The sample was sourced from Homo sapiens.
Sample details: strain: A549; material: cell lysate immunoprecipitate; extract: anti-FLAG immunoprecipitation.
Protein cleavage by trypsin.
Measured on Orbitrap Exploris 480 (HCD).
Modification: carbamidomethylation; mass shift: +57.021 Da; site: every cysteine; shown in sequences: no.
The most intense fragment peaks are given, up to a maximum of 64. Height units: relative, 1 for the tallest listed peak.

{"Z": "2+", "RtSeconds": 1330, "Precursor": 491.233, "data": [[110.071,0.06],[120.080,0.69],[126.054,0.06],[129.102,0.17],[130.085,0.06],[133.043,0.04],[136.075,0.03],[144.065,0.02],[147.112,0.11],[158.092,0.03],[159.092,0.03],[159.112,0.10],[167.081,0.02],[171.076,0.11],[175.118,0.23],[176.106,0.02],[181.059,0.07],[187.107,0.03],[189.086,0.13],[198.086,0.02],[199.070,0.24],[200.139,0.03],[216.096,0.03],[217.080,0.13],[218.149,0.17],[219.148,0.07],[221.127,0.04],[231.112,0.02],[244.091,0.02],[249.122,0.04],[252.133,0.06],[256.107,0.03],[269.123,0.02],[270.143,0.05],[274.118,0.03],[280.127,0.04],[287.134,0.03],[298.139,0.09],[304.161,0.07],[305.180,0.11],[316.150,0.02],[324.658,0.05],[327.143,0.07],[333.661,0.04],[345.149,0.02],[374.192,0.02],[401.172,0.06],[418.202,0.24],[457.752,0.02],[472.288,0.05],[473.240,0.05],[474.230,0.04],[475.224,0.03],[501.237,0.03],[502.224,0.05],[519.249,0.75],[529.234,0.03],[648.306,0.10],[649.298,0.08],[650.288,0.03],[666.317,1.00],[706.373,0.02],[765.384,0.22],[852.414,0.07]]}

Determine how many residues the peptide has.
Number of residues: 8.

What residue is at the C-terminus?
Arginine, i.e. R.

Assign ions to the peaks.
175.118,y1
304.161,y2
418.202,y3
519.249,y4
666.317,y5
333.661,y5++
765.384,y6
852.414,y7
217.080,b2
316.150,b3
158.092,y1-NH3
287.134,y2-NH3
401.172,y3-NH3
501.237,y4-H2O
502.224,y4-NH3
648.306,y5-H2O
324.658,y5-H2O++
374.192,y6-H2O++
199.070,b2-H2O
298.139,b3-H2O
189.086,a2
159.112,int SV-CO
187.107,int SV
198.086,int TN-H2O
216.096,int TN
221.127,int FT-CO
231.112,int FT-H2O
244.091,int NE
249.122,int FT
120.080,imm. F

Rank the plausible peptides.
ESVFTNER (confidence 0.99)

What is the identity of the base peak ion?
m/z 666.317 is due to y5, that is, the last 5 residues (FTNER), charge 1+.

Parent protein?
18S rRNA (guanine-N(7))-methyltransferase (BUD23, O43709), residues 227 to 234.